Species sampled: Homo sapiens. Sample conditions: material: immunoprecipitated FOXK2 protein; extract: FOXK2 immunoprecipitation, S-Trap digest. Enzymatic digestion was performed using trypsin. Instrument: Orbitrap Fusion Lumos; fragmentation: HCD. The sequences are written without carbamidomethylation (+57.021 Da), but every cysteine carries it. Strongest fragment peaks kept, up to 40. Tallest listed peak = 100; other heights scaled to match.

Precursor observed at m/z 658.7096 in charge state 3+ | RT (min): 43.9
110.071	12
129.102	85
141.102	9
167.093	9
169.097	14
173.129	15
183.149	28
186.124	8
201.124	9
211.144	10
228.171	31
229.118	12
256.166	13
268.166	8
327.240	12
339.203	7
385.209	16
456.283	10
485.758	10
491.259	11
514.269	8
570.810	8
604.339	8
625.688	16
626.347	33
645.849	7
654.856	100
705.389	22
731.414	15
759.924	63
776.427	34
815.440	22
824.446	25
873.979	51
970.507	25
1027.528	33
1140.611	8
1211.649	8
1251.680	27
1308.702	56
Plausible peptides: unassigned
Precursor neutral mass: 1973.107 Da